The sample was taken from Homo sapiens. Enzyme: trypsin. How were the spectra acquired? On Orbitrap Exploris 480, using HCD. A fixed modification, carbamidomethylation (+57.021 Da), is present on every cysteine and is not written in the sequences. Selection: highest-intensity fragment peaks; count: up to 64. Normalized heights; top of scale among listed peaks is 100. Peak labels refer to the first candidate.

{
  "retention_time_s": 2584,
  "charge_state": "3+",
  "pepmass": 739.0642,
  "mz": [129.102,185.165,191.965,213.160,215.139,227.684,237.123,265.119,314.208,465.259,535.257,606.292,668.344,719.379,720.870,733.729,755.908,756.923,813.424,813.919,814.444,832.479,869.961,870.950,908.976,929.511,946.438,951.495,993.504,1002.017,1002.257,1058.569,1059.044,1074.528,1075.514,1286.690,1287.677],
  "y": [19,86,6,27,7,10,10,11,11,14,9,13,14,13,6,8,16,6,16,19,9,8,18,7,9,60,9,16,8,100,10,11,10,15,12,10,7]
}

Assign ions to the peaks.
129.102 y1-H2O | 185.165 a2 | 213.160 b2 | 215.139 int. IT | 237.123 int. TY-CO | 265.119 int. TY | 314.208 b3 | 465.259 y8^2 | 535.257 y4 | 606.292 y5 | 668.344 y17^3 | 719.379 y6 | 755.908 y13^2 | 813.424 y14^2 | 813.919 y14^2 isotope | 814.444 y7-H2O | 869.961 y15^2 | 929.511 y8 | 951.495 y16^2 | 993.504 y17-NH3^2 | 1002.017 y17^2 | 1058.569 y18^2 | 1286.690 b11

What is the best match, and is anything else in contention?
VITYLDHSTQKPLIACVEK
ID confidence: very strong, 99%